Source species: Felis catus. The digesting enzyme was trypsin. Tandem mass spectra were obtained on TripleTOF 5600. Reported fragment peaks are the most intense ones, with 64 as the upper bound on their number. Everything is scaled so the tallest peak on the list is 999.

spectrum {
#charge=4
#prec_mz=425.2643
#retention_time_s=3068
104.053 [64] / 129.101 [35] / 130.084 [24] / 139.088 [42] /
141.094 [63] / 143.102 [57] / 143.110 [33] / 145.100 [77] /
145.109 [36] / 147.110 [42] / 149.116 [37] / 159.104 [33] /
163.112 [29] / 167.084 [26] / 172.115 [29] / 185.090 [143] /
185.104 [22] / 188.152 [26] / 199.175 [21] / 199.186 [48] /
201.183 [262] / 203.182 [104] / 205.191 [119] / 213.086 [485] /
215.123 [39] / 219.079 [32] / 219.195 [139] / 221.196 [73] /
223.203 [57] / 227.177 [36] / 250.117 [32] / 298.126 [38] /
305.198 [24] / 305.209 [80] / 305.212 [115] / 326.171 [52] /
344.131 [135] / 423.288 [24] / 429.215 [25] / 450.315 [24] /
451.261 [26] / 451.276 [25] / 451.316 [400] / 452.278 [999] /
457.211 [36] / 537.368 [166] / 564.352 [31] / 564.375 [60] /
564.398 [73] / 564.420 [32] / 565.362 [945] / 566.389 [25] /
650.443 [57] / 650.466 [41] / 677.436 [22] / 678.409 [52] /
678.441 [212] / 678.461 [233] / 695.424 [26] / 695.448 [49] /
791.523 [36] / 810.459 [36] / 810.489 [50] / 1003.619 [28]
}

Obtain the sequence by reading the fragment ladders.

For precursor m/z 425.2643 and charge 4+: neutral mass 1697.028 Da.

y ladder, starting at 19.018 for water plus a proton, read from the C-terminus:
y1 451.316: +432.298 = K(+304.21)
y2 564.398: +113.082 = L/I
y3 695.448: +131.050 = M
y4 810.459: +115.011 = D
Remainder from the last y ion to MH+: 887.58 = a stretch of undetermined residues

b ladder, read from the N-terminal end, beginning with a proton (1.007):
b1 452.278: +451.271 = F with the terminal +304.21
b2 565.362: +113.084 = L/I
b3 678.441: +113.079 = L/I
b4 791.523: +113.082 = L/I
b6 1003.619: +212.096 = maybe D + P; order not shown
Subtracting water and the last b ion from MH+: 676.41 = a stretch of undetermined residues

Across the two ladders, b 791.523 to the complement of y 810.459: 97.06 = P

Match: [iTRAQ8plex]-FLILPDMLK[iTRAQ8plex], calculated mass 1697.041 Da. These steps cannot tell L from I.

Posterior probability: 0.99
What each peak is: y1+ 451.316, y2+ 564.398, y3+ 695.448, y4+ 810.459, b1+ 452.278, b2+ 565.362, b3+ 678.441, b4+ 791.523, b6+ 1003.619, y3-NH3+ 678.409, a2+ 537.368, a3+ 650.443, internal-PD-CO 185.090, internal-PD 213.086, internal-LPD 326.171, internal-LPDM 457.211, immonium M 104.053, whole tag 305.209